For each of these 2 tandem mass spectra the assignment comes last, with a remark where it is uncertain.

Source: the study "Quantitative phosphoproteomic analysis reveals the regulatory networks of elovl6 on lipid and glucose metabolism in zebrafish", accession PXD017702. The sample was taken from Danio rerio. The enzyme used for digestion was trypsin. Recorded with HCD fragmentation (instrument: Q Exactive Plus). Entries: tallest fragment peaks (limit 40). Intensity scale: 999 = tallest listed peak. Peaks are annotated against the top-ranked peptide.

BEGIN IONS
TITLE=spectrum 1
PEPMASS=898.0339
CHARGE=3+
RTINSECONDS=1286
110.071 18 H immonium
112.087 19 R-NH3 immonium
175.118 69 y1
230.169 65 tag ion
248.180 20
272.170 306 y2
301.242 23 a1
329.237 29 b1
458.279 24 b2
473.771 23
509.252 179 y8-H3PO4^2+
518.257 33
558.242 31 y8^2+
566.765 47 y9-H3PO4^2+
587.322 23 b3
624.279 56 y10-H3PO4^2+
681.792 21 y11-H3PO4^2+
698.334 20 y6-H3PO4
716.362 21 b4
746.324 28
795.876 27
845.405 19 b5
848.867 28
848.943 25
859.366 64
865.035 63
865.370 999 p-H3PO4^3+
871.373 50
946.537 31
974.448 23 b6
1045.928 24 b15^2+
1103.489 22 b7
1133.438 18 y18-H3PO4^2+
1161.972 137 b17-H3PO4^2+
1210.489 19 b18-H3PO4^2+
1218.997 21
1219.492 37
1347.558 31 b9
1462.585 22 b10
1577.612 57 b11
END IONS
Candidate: (tmt)-VQ(deam)EEEEEEDDDYRGHYS(ph)PR
Posterior probability: 90%
Formula: C106[13C]4H160N28[15N]O48P
Order taken from the database: E8-D9, Y12-H15, Y16-S17

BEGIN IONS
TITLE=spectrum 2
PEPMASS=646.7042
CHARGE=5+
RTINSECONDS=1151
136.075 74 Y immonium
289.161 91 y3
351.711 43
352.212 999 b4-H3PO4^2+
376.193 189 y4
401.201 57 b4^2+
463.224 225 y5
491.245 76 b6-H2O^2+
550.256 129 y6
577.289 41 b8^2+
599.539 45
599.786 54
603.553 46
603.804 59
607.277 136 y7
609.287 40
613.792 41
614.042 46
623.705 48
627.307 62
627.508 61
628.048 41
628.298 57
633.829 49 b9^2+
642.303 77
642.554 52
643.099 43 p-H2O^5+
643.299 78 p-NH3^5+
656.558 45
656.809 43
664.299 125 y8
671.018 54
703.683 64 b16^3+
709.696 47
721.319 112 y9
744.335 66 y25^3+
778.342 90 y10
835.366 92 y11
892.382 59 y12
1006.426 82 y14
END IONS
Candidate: (tmt)-RPHT(ph)PTPGIYMGRPTHN(deam)GGGGGGGGSSSGGR
Posterior probability: 70%
Next best: (tmt)-RPHT(ph)PTPGIYMGRPTHNGGGGGGGGSSSGGR isolated at M+1 (15%)
The extra dalton could be deamidation or an isotope peak.